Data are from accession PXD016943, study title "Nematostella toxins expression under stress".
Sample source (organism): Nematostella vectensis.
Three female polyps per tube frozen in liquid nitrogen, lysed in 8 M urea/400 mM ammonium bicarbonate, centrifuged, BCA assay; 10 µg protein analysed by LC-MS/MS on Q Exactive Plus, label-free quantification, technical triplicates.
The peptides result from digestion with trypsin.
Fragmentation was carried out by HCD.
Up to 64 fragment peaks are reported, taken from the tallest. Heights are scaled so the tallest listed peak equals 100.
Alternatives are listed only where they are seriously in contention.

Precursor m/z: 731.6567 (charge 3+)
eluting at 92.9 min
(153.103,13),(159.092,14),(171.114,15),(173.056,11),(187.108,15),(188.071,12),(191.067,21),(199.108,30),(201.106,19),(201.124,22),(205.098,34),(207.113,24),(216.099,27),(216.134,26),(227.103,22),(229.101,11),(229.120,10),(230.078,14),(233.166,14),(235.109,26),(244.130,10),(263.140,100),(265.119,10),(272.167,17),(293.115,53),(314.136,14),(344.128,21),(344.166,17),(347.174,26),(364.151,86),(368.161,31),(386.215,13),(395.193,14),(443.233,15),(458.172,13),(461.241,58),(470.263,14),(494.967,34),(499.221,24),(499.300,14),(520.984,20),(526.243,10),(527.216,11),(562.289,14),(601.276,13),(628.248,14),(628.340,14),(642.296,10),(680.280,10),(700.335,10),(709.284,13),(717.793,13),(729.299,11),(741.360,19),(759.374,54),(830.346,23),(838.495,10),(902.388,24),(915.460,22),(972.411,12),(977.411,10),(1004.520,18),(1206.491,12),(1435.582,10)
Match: SKMPESVPMDNFTTHWNDG (0.99)
Molecular formula: C94H137N25O32S2
Calculated mass: 2191.9303 Da
Matched intensity: 27%
Cleavages seen: 9 of 18
Source protein: Calponin-homology (CH) domain-containing protein (NEMVEDRAFT_v1g239614, A7RNL3)
Neutral mass: 2191.948 Da
Specificity: one end was not made by the enzyme
Order taken from the database: S1-K2, P4-V7, P8-M9, D10-N11, H15-N17, D18-G19
Ions assigned: immonium W = 159.092; y2-H2O = 173.056; y2 = 191.067; b2-NH3 = 199.108; b2 = 216.134; PES internal = 314.136; PMD internal = 344.128; b3 = 347.174; PMDN internal = 458.172; TTHW internal = 526.243; y5 = 628.248; b6-H2O = 642.296; y12-NH3++ = 709.284; y12++ = 717.793; y6 = 729.299; b7-H2O = 741.360; b7 = 759.374; y7 = 830.346; y8 = 977.411; y10 = 1206.491